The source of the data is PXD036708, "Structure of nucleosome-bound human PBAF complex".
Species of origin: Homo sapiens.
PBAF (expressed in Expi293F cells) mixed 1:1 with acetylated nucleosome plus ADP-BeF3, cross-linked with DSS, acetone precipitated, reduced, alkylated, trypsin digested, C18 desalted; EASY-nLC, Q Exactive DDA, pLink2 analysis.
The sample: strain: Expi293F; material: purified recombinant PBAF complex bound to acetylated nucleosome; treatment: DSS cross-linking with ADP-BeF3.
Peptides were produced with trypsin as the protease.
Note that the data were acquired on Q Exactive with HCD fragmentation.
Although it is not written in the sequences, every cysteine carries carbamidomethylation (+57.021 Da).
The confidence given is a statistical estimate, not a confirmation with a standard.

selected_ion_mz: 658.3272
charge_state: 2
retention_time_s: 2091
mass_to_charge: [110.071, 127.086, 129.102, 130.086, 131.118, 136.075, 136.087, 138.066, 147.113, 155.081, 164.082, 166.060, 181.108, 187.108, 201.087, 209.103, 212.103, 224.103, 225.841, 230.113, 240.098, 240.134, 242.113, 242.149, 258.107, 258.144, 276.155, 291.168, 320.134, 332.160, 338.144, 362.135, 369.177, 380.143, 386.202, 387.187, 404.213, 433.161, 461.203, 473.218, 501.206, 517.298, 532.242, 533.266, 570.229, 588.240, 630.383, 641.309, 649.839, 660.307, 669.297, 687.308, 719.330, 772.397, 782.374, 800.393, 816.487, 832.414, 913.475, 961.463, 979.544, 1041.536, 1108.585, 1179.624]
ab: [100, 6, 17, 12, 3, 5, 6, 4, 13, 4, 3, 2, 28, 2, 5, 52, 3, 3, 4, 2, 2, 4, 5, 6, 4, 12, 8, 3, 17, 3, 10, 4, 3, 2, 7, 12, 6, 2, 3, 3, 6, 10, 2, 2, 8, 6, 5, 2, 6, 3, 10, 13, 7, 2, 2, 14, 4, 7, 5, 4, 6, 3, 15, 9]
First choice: GPSLELGENGASGK (probable, 90%)
Calculated mass: 1314.6416 Da
Precursor mass error: -1.3 ppm
Intensity explained: 15%
Bond coverage: 8 of 13
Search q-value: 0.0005
Source protein: AT-rich interactive domain-containing protein 2 (ARID2, Q68CP9)
Residues: 1325-1338
Order not shown by the fragments: G1-P2, G7-E8, N9-A11, S12-G13
Peak annotations: 127.09 -> a2, 129.10 -> y1-18, 130.09 -> y1-17, 147.11 -> y1, 155.08 -> b2, 187.11 -> y2-17, 224.10 -> b3-18, 242.11 -> b3, 291.17 -> y3, 533.27 -> y6, 719.33 -> y8, 832.41 -> y9, 961.46 -> y10